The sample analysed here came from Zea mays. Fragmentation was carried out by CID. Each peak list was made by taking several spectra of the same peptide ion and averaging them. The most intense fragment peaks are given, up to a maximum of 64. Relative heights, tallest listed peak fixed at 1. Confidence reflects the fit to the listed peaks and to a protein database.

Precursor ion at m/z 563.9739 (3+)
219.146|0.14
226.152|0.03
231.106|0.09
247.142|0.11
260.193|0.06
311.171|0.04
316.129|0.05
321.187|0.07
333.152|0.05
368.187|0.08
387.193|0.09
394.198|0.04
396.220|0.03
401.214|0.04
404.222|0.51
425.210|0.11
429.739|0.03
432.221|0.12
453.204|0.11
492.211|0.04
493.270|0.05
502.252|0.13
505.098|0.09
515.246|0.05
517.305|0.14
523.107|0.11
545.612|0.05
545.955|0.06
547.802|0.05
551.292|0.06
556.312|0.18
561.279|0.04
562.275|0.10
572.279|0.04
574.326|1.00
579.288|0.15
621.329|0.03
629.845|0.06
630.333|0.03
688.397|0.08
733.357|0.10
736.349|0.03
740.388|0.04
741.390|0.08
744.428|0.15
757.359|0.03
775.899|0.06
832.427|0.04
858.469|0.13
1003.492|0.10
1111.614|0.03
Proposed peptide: FVGQFPGVNGLGISAAR (0.99)
Modified residues: none
Elemental formula: C77H120N22O21
Intensity explained: 69%
Bond coverage: 10 of 16
Stretches of unproven order: F1-V2, G3-Q4, P6-G7, S14-R17
Peak assignments: a2 (219.146), b2 (247.142), int GQF (333.152), int PGVN (368.187), y4-NH3 (387.193), int FPGV (401.214), y4 (404.222), int PGVNG (425.210), y9++ (429.739), b4 (432.221), y5 (517.305), y12-NH3++ (547.802), a5 (551.292), y12++ (556.312), b5-H2O (561.279), y6 (574.326), b5 (579.288), y13-NH3++ (621.329), y13++ (629.845), b7 (733.357), y8 (744.428), b8 (832.427), y9 (858.469), b10 (1003.492), y12 (1111.614)